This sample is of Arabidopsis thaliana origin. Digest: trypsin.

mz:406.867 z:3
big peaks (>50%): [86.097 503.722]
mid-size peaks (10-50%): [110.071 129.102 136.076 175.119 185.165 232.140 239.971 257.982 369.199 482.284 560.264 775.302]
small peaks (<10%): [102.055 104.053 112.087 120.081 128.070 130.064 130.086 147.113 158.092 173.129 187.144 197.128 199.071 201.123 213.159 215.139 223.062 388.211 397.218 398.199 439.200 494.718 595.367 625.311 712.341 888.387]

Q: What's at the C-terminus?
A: Arginine, symbol R.

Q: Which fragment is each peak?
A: 175.119: y1 +R, 232.140: y2 +G, 439.200: y7++, 503.722: y8++ +E, 560.264: y9++ +I, 213.159: b2 +VI, 158.092: y1-NH3, 494.718: y8-H2O++, 185.165: a2, 86.097: imm. L/I, 102.055: imm. E, 104.053: imm. M, 112.087: imm. R-NH3

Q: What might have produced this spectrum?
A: VIEEMNRDGR, probability 98%

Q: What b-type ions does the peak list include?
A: b2.

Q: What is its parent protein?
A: Large ribosomal subunit protein mL101 (rPPR4) (At1g60770, O22714), residues 215 to 224 (other genes whose proteins hold it: 4).

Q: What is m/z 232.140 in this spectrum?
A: Assignment for m/z 232.140: y2, i.e. the last 2 residues (GR), charge 1+.